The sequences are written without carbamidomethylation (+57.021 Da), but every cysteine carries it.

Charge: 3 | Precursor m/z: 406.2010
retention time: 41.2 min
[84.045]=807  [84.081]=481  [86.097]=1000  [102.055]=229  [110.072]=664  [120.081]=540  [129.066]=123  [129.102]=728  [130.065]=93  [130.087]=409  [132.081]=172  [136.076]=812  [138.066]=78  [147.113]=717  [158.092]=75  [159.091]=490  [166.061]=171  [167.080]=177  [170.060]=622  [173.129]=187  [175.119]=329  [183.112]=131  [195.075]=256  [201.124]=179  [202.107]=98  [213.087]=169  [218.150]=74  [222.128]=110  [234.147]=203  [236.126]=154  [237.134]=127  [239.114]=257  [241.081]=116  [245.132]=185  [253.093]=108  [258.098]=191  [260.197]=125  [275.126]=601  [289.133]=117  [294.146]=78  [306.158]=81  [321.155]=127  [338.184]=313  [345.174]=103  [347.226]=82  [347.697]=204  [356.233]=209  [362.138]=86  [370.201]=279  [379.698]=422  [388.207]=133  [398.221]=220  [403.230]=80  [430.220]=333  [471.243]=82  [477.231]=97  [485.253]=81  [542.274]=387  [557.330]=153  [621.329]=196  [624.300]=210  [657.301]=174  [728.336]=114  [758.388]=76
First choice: EEVTHDVM[Oxidation]IK
P(correct): 98%
Modified residues: oxidation on M8
Monoisotopic mass: 1215.5805 Da
Mass error: +0.5 ppm
Fragment matches: 84.05 (Imm-E-18), 84.08 (Imm-K-17), 86.10 (Imm-L/I), 102.06 (a(1)), 110.07 (Imm-H), 129.10 (y(1)-18), 130.09 (y(1)-17), 147.11 (y(1)), 241.08 (b(2)-18), 260.20 (y(2)), 338.18 (internal VTH), 347.70 (y(6)-64^2), 362.14 (internal DVM[Oxidation]), 379.70 (y(6)^2), 398.22 (y(7)-64^2), 430.22 (y(7)^2), 471.24 (y(8)-17^2), 557.33 (y(5)-64), 621.33 (y(5)), 758.39 (y(6))

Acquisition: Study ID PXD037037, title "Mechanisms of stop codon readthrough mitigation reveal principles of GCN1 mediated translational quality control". The study's record names Caenorhabditis elegans and Homo sapiens. Proteins were subjected to digestion with trypsin. The peptide ions were fragmented by HCD; the mass spectrometer was Q Exactive HF.